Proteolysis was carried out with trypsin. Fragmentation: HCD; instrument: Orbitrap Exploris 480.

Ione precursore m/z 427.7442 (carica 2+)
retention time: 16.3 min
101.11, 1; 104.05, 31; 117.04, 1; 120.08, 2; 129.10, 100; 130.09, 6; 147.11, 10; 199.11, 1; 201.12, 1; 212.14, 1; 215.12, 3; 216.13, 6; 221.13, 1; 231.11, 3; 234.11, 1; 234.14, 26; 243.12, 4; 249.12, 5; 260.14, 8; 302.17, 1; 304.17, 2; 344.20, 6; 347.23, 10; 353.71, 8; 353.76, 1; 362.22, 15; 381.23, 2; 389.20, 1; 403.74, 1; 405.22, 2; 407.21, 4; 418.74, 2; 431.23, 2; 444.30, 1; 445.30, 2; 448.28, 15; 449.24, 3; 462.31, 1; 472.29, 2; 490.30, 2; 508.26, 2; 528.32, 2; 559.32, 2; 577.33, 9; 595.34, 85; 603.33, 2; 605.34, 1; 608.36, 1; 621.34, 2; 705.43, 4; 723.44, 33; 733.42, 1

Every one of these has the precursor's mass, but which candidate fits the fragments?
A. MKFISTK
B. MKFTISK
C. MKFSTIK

Candidate B, MKFTISK.

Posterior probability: 99%
Peaks accounted for: immonium K = 101.11; immonium M = 104.05; immonium F = 120.08; y1-H2O = 129.10; y1-NH3 = 130.09; y1 = 147.11; internal IS = 201.12; y2-H2O = 216.13; internal FT-CO = 221.13; internal FT-H2O = 231.11; y2 = 234.14; b2-NH3 = 243.12; internal FT = 249.12; b2 = 260.14; b5-H2O^2 = 302.17; y3 = 347.23; y6-NH3^2 = 353.71; y6^2 = 362.22; b3-H2O = 389.20; b3 = 407.21; p-H2O^2 = 418.74; y4 = 448.28; internal FTIS = 449.24; internal KFTI = 490.30; b4 = 508.26; y5-H2O = 577.33; y5 = 595.34; b5-H2O = 603.33; b5 = 621.34; y6-H2O = 705.43; y6 = 723.44